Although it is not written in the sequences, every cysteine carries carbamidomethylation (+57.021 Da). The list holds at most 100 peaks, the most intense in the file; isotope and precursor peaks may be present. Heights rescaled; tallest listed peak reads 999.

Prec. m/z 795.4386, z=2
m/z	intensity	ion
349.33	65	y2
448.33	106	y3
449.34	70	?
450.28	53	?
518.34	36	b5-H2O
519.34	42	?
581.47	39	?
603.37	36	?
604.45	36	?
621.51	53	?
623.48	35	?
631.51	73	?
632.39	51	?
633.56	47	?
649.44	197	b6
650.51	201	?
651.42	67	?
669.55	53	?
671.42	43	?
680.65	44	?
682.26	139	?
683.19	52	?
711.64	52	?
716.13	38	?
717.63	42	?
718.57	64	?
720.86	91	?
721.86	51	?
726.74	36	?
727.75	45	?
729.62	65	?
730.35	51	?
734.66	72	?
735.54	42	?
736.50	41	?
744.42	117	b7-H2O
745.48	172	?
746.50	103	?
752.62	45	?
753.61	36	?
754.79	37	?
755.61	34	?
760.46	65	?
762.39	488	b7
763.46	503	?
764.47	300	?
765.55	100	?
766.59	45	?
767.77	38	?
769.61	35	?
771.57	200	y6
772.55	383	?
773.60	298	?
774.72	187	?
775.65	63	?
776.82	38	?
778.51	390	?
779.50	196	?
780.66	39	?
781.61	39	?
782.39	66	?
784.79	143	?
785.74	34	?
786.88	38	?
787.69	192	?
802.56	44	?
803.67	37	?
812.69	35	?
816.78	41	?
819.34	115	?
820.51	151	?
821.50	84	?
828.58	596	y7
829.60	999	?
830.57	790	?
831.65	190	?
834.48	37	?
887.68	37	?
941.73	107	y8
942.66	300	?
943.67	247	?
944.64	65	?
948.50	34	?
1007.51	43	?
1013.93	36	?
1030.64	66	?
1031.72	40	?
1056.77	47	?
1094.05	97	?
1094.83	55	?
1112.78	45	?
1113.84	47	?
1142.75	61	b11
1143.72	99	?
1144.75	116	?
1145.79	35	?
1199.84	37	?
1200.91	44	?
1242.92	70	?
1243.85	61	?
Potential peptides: {"DLYSGLIGPLIVCR(+14.02)": "40%"}
Measured neutral mass: 1588.863 Da

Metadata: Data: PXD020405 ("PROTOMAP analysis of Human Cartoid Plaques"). Species: Homo sapiens. Conditions of this sample: material: carotid atherosclerotic plaque tissue; clinical group: carotid atherosclerosis; method: SDS-PAGE in-gel tryptic digest, label-free LC-MS/MS; fraction: gel band 1. Cleaved with trypsin. Precursors were fragmented using CID. Fragment m/z values are accurate only to about 0.5.